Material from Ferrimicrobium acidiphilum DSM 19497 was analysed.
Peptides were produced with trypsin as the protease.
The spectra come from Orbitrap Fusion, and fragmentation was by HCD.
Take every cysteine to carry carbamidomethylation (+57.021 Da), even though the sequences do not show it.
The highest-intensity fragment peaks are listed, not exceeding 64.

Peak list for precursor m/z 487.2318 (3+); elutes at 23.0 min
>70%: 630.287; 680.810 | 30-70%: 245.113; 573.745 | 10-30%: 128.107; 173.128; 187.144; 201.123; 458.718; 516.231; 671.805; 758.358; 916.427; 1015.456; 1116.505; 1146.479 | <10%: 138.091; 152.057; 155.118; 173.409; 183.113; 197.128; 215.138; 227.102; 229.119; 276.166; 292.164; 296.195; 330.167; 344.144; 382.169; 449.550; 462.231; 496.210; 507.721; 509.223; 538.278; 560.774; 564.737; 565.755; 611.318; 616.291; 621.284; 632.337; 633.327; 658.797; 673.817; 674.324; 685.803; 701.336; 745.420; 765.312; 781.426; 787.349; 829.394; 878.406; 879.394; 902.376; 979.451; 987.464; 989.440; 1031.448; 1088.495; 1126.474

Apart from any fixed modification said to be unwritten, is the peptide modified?
Modifications to report: none.

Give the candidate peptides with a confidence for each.
VTLDDSAGYRHPE
Match confidence: 99%
Other possibilities: none in contention

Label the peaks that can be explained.
245.113: y2+
382.169: y3+
538.278: y4+
701.336: y5+
758.358: y6+
829.394: y7+
916.427: y8+
458.718: y8++
1031.448: y9+
516.231: y9++
1146.479: y10+
573.745: y10++
630.287: y11++
680.810: y12++
201.123: b2+
227.102: y2-H2O+
507.721: y9-NH3++
564.737: y10-H2O++
621.284: y11-H2O++
671.805: y12-H2O++
183.113: b2-H2O+
296.195: b3-H2O+
173.128: a2+
187.144: internal TL-CO
197.128: internal TL-H2O
215.138: internal TL
229.119: internal LD
330.167: internal TLD
344.144: internal LDD